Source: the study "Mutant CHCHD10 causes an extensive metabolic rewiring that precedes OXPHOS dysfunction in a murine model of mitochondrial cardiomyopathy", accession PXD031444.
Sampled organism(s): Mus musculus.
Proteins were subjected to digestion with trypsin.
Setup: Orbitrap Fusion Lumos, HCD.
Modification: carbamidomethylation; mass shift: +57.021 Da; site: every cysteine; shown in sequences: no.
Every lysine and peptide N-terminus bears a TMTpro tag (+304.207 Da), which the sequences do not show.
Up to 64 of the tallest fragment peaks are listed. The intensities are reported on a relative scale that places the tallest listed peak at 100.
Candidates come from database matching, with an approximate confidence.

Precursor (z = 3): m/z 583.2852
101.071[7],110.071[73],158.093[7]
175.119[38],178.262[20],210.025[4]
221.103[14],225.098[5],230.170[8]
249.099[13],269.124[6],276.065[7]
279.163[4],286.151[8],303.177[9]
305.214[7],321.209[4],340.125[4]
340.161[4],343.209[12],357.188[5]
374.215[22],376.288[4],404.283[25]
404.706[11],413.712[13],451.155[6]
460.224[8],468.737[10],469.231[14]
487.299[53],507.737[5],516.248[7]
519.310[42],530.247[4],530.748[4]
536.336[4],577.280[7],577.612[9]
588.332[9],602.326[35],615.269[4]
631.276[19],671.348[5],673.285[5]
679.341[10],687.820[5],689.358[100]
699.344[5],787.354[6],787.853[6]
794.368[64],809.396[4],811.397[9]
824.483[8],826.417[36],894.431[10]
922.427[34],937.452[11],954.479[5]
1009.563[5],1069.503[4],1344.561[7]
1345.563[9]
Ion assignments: Q immonium at 101.071, H immonium at 110.071, y1-NH3 at 158.093, y1 at 175.119, internal HS at 225.098, internal DC at 276.065, y2-NH3 at 286.151, y2 at 303.177, whole tag at 305.214, internal HSD at 340.125, y3-NH3 at 357.188, y3 at 374.215, a1 at 376.288, b1 at 404.283, y7-H2O++ at 404.706, y7++ at 413.712, y8-H2O++ at 468.737, y8-NH3++ at 469.231, y4 at 487.299, b2 at 519.310, b6++ at 530.247, b6++ 13C at 530.748, precursor-H2O+++ at 577.280, precursor-NH3+++ at 577.612, y5 at 602.326, y10++ at 615.269, b8++ at 631.276, y6-H2O at 671.348, b3 at 679.341, b9++ at 687.820, y6 at 689.358, b4 at 794.368, y7-NH3 at 809.396, y7 at 826.417, a5 at 894.431, b5 at 922.427, y8-NH3 at 937.452, y8 at 954.479, y9 at 1069.503, y11 at 1344.561, y11 13C at 1345.563
Call: VDCDQHSDIAQR [0.99]
Formula: C64[13C]7H115N21[15N]2O26S; Monoisotopic mass: 1746.8280 Da; Matched intensity: 81%; Observed mass: 1746.834 Da